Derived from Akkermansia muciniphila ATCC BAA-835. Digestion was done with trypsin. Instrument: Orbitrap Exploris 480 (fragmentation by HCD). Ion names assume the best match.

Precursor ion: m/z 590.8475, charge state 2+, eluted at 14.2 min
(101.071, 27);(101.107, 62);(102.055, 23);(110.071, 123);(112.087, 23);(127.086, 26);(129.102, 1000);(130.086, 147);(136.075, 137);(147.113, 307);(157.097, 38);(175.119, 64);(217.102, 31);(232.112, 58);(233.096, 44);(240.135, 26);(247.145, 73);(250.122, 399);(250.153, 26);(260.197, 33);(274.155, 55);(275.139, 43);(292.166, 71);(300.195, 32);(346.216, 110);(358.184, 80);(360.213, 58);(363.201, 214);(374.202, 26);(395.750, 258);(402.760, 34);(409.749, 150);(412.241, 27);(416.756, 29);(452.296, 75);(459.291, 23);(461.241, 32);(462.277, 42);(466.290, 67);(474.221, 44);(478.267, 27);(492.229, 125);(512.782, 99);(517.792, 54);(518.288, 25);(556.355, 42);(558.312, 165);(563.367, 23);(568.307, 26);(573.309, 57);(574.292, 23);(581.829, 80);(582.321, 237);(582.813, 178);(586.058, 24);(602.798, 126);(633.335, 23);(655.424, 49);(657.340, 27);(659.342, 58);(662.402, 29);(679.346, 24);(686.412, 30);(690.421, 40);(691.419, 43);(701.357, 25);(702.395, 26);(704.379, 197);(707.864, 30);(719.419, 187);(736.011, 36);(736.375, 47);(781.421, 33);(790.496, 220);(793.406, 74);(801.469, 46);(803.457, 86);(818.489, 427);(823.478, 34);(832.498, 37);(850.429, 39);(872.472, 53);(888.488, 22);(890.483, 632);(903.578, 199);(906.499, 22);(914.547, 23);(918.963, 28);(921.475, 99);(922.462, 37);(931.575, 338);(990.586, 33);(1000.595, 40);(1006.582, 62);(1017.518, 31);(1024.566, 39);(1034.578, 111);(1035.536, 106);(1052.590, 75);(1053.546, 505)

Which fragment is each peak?
147.11 [y1+] | 250.12 [y2+] | 363.20 [y3+] | 462.28 [y4+] | 556.36 [b5+] | 719.42 [b6+] | 360.21 [b6++] | 818.49 [b7+] | 409.75 [b7++] | 931.58 [b8+] | 466.29 [b8++] | 1034.58 [b9+] | 517.79 [b9++] | 129.10 [y1-H2O+] | 130.09 [y1-NH3+] | 232.11 [y2-H2O+] | 233.10 [y2-NH3+] | 1006.58 [y9-H2O+] | 702.40 [b6-NH3+] | 801.47 [b7-NH3+] | 914.55 [b8-NH3+] | 691.42 [a6+] | 790.50 [a7+] | 903.58 [a8+] | 101.11 [imm(K)] | 112.09 [imm(R-NH3)] | 136.08 [imm(Y)]

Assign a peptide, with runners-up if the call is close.
RKGTLYVICK
Confidence: confident, 99%
Probably co-isolated: KYSVLVESEK, charge 2, m/z 591.32; its peaks: 292.17 [b2+] | 478.27 [b4+] | 492.23 [y4+] | 690.42 [b6+] | 704.38 [y6+] | 890.48 [y8+] | 1035.54 [b9+] | 1053.55 [y9+]